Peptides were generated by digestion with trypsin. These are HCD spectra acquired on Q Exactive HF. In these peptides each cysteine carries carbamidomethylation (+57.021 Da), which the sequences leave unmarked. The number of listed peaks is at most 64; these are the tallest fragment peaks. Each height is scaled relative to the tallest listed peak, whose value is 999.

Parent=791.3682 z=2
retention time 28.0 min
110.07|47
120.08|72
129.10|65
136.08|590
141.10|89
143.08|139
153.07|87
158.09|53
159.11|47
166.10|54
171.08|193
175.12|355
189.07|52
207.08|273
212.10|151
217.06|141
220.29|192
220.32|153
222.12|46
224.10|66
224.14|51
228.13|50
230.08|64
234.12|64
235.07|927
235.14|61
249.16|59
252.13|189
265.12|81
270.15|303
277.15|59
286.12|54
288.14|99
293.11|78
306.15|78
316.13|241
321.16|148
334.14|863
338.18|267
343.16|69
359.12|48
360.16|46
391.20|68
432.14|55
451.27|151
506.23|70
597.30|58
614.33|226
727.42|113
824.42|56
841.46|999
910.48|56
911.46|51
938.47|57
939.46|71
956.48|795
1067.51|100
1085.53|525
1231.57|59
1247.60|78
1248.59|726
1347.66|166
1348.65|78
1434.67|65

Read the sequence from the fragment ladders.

The precursor has m/z 791.3682 and charge 2+, which gives a neutral mass of 1580.722 Da.

y series, C-terminal end first, starting from the mass of water plus a proton (19.018):
y1 175.12: +156.10 = R
y2 338.18: +163.06 = Y
y3 451.27: +113.09 = L/I
y4 614.33: +163.06 = Y
y5 727.42: +113.09 = L/I
y6 841.46: +114.04 = N
y7 956.48: +115.02 = maybe D
y8 1085.53: +129.05 = E
y9 1248.59: +163.06 = Y
y10 1347.66: +99.07 = V
MH+ minus the last y ion: 234.07 = a gap that may be M(+15.99) + S (this step gives no order)

b ions, from the N-terminus, starting at a proton (1.007):
b2 235.07: +234.06 = a gap that may be M(+15.99) + S (this step gives no order)
b3 334.14: +99.07 = V

These steps get as far as [234.06 Da]VYE[115.02 Da]NLYLYR, leaving the gaps open. Read L as L or I.

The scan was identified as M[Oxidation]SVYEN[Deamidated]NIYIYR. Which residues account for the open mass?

234.06 Da is M[Oxidation]S, whose residues add up to 234.067.
115.02 Da is N[Deamidated], whose residues add up to 115.027.
Calculated mass 1580.718 Da; observed 1580.722 Da.

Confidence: 0.98
Annotated peaks:
| m/z | ion |
|---|---|
| 136.08 | imm(Y) |
| 158.09 | y1-NH3 |
| 171.08 | b2-CH4SO |
| 175.12 | y1 |
| 207.08 | a2 |
| 217.06 | b2-H2O |
| 228.13 | internal NI |
| 230.08 | internal N[Deamidated]N |
| 235.07 | b2 |
| 249.16 | internal IY-CO |
| 265.12 | internal YE-CO |
| 270.15 | b3-CH4SO |
| 277.15 | internal IY |
| 293.11 | internal YE |
| 306.15 | a3 |
| 316.13 | b3-H2O |
| 321.16 | y2-NH3 |
| 334.14 | b3 |
| 338.18 | y2 |
| 343.16 | internal N[Deamidated]NI |
| 359.12 | internal EN[Deamidated]N |
| 391.20 | internal NIY |
| 451.27 | y3 |
| 506.23 | internal N[Deamidated]NIY |
| 614.33 | y4 |
| 727.42 | y5 |
| 841.46 | y6 |
| 939.46 | y7-NH3 |
| 956.48 | y7 |
| 1067.51 | y8-H2O |
| 1085.53 | y8 |
| 1231.57 | y9-NH3 |
| 1248.59 | y9 |
| 1347.66 | y10 |